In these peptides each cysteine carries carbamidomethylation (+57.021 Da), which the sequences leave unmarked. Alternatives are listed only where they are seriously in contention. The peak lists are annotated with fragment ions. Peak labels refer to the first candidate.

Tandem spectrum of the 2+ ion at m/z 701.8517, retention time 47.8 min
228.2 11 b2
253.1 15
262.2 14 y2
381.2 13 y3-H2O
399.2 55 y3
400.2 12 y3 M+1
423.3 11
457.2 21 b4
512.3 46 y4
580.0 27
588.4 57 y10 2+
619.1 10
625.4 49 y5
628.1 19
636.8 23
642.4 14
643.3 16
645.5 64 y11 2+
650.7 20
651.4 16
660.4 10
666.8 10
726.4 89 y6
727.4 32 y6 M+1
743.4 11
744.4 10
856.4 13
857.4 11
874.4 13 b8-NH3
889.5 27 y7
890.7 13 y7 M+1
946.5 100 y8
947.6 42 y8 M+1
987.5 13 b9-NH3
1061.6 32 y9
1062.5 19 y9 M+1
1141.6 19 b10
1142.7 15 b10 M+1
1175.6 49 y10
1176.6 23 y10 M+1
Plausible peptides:
1. LNNDGYTLIHDK 0.99
Modified residues: none
Elemental formula: C61H95N17O21
Calculated mass: 1401.6888 Da
Mass error: +0.0 ppm
Matched intensity: 78%
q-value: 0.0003
From protein: Uncharacterized protein (mhp493, Q600G2)
Protein positions: 1014-1025
Organism: Mesomycoplasma hyopneumoniae
Measured neutral mass: 1401.689 Da
Order taken from the database: D11-K12

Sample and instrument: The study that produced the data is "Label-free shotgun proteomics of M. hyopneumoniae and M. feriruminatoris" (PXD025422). Species in the dataset: Mesomycoplasma hyopneumoniae 232 and Mycoplasma feriruminatoris. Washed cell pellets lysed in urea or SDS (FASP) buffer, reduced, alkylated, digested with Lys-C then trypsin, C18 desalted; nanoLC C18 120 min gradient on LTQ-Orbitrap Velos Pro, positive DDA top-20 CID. Conditions of this sample: strain: 232; material: cells; medium: Hayflick medium without glucose with 0.5% sodium pyruvate; time: 48 h growth. Peptides were generated by digestion with trypsin. MS/MS on LTQ Orbitrap Velos, fragmentation by CID. Fragment m/z values are accurate only to about 0.5.